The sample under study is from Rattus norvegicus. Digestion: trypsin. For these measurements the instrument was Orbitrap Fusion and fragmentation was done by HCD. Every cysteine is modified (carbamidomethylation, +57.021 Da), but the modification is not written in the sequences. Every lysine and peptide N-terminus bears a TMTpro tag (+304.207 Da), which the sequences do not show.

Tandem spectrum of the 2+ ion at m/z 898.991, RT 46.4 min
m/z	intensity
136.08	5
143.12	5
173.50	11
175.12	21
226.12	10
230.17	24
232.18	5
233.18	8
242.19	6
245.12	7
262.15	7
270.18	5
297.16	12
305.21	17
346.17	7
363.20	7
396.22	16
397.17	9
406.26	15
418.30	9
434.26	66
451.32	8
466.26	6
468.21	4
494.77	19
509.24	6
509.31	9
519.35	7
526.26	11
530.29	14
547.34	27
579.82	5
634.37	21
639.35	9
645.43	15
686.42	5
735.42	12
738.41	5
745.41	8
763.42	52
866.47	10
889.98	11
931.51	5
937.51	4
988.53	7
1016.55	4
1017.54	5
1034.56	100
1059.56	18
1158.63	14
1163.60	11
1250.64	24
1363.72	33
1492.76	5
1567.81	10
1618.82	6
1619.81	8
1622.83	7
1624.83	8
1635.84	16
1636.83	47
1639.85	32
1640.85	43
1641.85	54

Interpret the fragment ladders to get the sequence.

The precursor at m/z 898.991 with charge 2+ has a neutral mass of 1795.967 Da.

From the C-terminus, the y series, with water plus one proton (19.018) as its origin:
y1 175.12: +156.10 = R
y2 262.15: +87.03 = S
y3 363.20: +101.05 = T
y4 526.26: +163.06 = Y
y5 639.35: +113.09 = L/I
y6 738.41: +99.06 = V
y 866.47: +128.06 = a gap that fits Q, or A + G (order open)
y 937.51: +71.04 = A
y 1034.56: +97.05 = P
y 1163.60: +129.04 = E
y 1250.64: +87.04 = S
y 1363.72: +113.08 = L/I
Whole peptide (MH+) minus the last y ion: 433.25 = E with the terminal +304.21

Start at 1.007 (a proton) and follow the b series from the N-terminus:
b1 434.26: +433.25 = E with the terminal +304.21
b2 547.34: +113.08 = L/I
b3 634.37: +87.03 = S
b4 763.42: +129.05 = E
b6 931.51: +168.09 = a gap that fits A + P (order open)
b7 988.53: +57.02 = G
b8 1059.56: +71.03 = A
b9 1158.63: +99.07 = V

With a calculated mass of 1795.964 Da, ELSEPAGAVIYTSR is the matched peptide. The masses do not tell L from I, so that choice is not read from the ladders.

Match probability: 99%
Ions assigned: 175.12 is y1 | 262.15 is y2 | 363.20 is y3 | 526.26 is y4 | 639.35 is y5 | 738.41 is y6 | 866.47 is y8 | 937.51 is y9 | 1034.56 is y10 | 1163.60 is y11 | 1250.64 is y12 | 1363.72 is y13 | 434.26 is b1 | 547.34 is b2 | 634.37 is b3 | 763.42 is b4 | 931.51 is b6 | 988.53 is b7 | 1059.56 is b8 | 1158.63 is b9 | 245.12 is y2-NH3 | 346.17 is y3-NH3 | 509.24 is y4-NH3 | 396.22 is y7-H2O++ | 1016.55 is y10-H2O | 1017.54 is y10-NH3 | 745.41 is b4-H2O | 406.26 is a1 | 519.35 is a2 | 735.42 is a4 | 889.98 is prec-H2O++ | 226.12 is int PAG | 297.16 is int PAGA | 509.31 is int PAGAVI | 136.08 is Imm-Y | 305.21 is intact tag